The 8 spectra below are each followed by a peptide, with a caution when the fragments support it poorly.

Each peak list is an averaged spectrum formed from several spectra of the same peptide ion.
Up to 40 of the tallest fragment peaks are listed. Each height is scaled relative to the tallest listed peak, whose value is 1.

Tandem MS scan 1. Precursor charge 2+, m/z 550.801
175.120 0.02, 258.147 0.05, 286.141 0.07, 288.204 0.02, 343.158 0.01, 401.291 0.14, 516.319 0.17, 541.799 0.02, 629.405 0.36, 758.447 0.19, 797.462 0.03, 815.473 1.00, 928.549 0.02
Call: DGLGELDILR
Est. probability: 99%
Modified residues: none
Backbone bonds with an ion: 8 of 9
Fragment annotation:
175.120: y1
258.147: a3
286.141: b3
288.204: y2
343.158: b4
401.291: y3
516.319: y4
541.799: precursor-H2O^2
629.405: y5
758.447: y6
797.462: y7-H2O
815.473: y7
928.549: y8

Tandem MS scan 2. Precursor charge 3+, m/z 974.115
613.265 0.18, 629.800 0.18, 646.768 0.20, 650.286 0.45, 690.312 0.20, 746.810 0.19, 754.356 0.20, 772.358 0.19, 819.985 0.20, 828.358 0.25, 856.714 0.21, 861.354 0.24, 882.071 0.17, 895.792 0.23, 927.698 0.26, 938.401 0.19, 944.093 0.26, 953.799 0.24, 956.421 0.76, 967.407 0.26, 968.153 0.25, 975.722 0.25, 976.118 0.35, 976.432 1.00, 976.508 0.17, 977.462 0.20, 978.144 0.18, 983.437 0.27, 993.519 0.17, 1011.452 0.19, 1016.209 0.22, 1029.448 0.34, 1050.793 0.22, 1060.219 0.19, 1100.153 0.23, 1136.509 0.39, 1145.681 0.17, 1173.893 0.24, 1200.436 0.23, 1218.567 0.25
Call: ASQQAYPDPANLYAFQQAGASYAQM(ox)GR
Est. probability: 60%
Fragment annotation:
828.358: y7
861.354: b8
938.401: y9-H2O
956.421: y9
1011.452: b10-H2O
1029.448: b10
1136.509: y21^2

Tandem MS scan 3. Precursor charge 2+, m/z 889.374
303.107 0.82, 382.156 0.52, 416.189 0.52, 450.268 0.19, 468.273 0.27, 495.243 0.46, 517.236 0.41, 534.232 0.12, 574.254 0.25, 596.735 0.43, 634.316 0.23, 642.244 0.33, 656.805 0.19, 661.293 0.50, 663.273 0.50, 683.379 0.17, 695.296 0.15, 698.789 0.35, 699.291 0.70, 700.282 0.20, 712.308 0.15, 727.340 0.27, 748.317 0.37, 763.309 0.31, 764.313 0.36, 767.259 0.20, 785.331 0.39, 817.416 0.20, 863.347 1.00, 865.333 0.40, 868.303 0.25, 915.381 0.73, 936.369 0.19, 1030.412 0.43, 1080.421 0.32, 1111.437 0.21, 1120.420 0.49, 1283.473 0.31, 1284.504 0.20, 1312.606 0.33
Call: AC(cam)ALTGSSDPC(cam)YIEAY
Est. probability: 99%
Modified residues: carbamidomethylation on C2 and carbamidomethylation on C11
Backbone bonds with an ion: 10 of 15
Fragment annotation:
303.107: b3
382.156: y3
416.189: b4
495.243: y4
517.236: b5
534.232: PC(cam)YI internal
574.254: b6
661.293: b7
663.273: PC(cam)YIE internal
748.317: b8
863.347: b9
915.381: y7
1030.412: y8
1120.420: b11
1283.473: b12

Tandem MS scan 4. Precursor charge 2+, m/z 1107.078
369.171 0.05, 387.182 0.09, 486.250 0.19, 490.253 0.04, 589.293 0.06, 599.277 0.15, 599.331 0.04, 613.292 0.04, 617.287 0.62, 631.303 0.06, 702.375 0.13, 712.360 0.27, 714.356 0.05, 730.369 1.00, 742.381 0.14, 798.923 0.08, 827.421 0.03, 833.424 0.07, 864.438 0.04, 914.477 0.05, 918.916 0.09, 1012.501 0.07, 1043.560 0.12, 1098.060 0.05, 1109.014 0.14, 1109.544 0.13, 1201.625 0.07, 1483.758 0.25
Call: DGTIVMIPGQGTPLTIEQSQK
Est. probability: 90%
Modified residues: none
Backbone bonds with an ion: 9 of 20
Fragment annotation:
369.171: b4-H2O
387.182: b4
486.250: b5
490.253: y4
589.293: a6
599.277: b6-H2O
617.287: b6
702.375: a7
712.360: b7-H2O
730.369: b7
742.381: y14^2
798.923: y15^2
827.421: b8
833.424: y7
864.438: y16^2
1012.501: b10
1043.560: y9
1098.060: precursor-H2O^2
1201.625: y11
1483.758: y14

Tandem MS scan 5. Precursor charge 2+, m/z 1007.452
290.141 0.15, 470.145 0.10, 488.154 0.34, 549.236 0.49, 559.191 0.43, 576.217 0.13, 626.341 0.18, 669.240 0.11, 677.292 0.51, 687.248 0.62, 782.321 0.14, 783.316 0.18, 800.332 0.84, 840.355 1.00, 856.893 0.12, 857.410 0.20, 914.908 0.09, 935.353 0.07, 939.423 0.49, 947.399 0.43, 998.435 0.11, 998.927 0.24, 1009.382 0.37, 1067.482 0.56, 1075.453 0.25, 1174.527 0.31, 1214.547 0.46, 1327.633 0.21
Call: DADGEAQLFQVYQC(cam)VDR
Est. probability: 99%
Modified residues: carbamidomethylation on C14
Backbone bonds with an ion: 11 of 16
Fragment annotation:
290.141: y2
470.145: b5-H2O
488.154: b5
549.236: y4
559.191: b6
669.240: b7-H2O
677.292: y5
687.248: b7
782.321: b8-H2O
800.332: b8
840.355: y6
856.893: y14^2
939.423: y7
947.399: b9
998.435: precursor-H2O^2
998.927: precursor-NH3^2
1067.482: y8
1075.453: b10
1174.527: b11
1214.547: y9
1327.633: y10

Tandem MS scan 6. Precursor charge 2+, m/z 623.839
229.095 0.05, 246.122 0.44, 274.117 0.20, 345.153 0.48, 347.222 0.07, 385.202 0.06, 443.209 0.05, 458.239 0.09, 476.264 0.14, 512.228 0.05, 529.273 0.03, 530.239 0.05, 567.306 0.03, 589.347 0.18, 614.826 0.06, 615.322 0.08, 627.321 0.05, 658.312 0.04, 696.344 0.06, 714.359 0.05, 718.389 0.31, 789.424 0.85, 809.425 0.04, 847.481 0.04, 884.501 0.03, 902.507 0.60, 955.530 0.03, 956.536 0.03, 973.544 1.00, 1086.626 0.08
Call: C(cam)LALAEIESLK
Est. probability: 99%
Modified residues: carbamidomethylation on C1
Backbone bonds with an ion: 8 of 10
Fragment annotation:
246.122: a2
274.117: b2
345.153: b3
347.222: y3
385.202: ALAE internal
443.209: AEIE internal
458.239: b4
476.264: y4
529.273: b5
589.347: y5
614.826: precursor-H2O^2
615.322: precursor-NH3^2
658.312: b6
718.389: y6
789.424: y7
884.501: y8-H2O
902.507: y8
955.530: y9-H2O
956.536: y9-H2O isotope
973.544: y9
1086.626: y10

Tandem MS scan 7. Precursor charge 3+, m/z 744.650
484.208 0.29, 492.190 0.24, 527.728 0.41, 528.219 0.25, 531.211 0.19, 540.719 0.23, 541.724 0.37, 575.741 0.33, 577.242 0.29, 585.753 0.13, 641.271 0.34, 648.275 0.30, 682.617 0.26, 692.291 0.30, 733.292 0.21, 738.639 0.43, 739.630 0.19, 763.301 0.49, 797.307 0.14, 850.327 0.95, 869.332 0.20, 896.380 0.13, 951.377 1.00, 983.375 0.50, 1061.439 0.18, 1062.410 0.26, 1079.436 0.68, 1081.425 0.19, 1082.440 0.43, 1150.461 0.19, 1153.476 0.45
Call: ADPMSHETNVAQTSDGADEEK
Est. probability: 90%
Modified residues: none
Backbone bonds with an ion: 9 of 20
Fragment annotation:
492.190: b9^2
531.211: y10-H2O^2
541.724: b10^2
575.741: y11^2
577.242: b11^2
641.271: b12^2
648.275: y6
682.617: y19^3
738.639: precursor-H2O^3
763.301: y7
850.327: y8
869.332: b8
951.377: y9
983.375: b9
1062.410: y10-NH3
1079.436: y10
1082.440: b10
1150.461: y11
1153.476: b11

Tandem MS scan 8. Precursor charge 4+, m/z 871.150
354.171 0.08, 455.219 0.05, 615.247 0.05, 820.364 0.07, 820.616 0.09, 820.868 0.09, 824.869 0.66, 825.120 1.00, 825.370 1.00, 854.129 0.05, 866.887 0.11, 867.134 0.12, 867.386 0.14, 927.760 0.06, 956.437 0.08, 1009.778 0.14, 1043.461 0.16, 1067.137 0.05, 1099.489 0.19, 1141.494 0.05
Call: ANPATC(cam)SAEQGGVVGHDGKPHC(cam)QVDMGFLGTAGR
Est. probability: 60%
Fragment annotation:
354.171: b4
455.219: b5
615.247: b6
824.869: y32^4
825.120: y32^4 isotope
825.370: y32^4 2nd isotope
866.887: precursor-NH3^4
867.134: precursor-NH3^4 isotope
867.386: precursor-NH3^4 2nd isotope
956.437: y28^3
1009.778: y29^3
1043.461: y30^3
1067.137: y31^3
1099.489: y32^3

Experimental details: The specimen is from Zea mays. Fragmentation by CID.